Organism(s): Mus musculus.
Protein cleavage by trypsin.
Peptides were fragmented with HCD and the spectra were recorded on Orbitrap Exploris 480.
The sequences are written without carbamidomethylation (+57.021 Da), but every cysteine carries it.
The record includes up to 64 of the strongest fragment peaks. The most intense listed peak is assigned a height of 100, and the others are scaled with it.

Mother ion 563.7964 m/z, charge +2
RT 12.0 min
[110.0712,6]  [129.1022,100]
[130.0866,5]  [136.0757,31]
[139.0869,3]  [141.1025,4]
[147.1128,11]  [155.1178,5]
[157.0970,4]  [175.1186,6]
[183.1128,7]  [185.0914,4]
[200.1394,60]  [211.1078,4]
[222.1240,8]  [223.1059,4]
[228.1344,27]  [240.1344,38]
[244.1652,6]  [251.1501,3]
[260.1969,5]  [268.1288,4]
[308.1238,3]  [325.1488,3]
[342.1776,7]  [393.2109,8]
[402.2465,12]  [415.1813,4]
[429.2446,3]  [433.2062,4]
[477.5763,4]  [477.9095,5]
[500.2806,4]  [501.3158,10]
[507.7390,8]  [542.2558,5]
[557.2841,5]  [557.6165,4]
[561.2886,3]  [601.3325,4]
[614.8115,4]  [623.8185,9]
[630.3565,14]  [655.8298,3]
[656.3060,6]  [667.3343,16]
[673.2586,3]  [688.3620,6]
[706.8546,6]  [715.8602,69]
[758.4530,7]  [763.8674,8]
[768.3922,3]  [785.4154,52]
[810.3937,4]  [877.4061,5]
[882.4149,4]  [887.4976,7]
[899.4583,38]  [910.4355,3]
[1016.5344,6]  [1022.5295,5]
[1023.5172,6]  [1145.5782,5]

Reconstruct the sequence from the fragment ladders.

Neutral mass 1125.578 Da (precursor m/z 563.7964, 2+).

y ions: C-terminus first, starting mass water plus a proton (19.018):
y1 147.1128: +128.0950 = K
y2 244.1652: +97.0524 = P
y4 429.2446: +185.0794 = tentatively A + N, or G + Q, order unknown
y5 500.2806: +71.0360 = A
y6 601.3325: +101.0519 = T
y7 688.3620: +87.0295 = S
y8 785.4154: +97.0534 = P
y9 899.4583: +114.0429 = N
Gap from the last y ion to MH+: 227.13 = tentatively A + R, or L/I + N, or Q + V, order unknown

Reading the b ions from the N-terminus, with a proton (1.007) as the start:
b2 228.1344: +227.1271 = tentatively A + R, or L/I + N, or Q + V, order unknown
b3 342.1776: +114.0432 = N

Sequence with mass gaps: [227.1271]NPSTA[185.0794]PK.

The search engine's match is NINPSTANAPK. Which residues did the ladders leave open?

NI accounts for the 227.1271 gap (calc. 227.127).
NA accounts for the 185.0794 gap (calc. 185.080).
Its calculated mass is 1125.578 Da, and the precursor gives 1125.578.

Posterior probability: 0.99
Ion assignments:
  129.1022 y1-H2O
  130.0866 y1-NH3
  147.1128 y1
  200.1394 a2
  211.1078 b2-NH3
  228.1344 b2
  244.1652 y2
  325.1488 b3-NH3
  342.1776 b3
  393.2109 y8^2+
  429.2446 y4
  500.2806 y5
  542.2558 PSTANA internal
  601.3325 y6
  688.3620 y7
  768.3922 y8-NH3
  785.4154 y8
  899.4583 y9
Looks chimeric with: EKPSTEEEKEVGGLR, 3+, precursor 563.29. Ions: y1 175.1186, y4 402.2465, y5 501.3158, y6 630.3565, y7 758.4530, y8 887.4976, y9 1016.5344, y10 1145.5782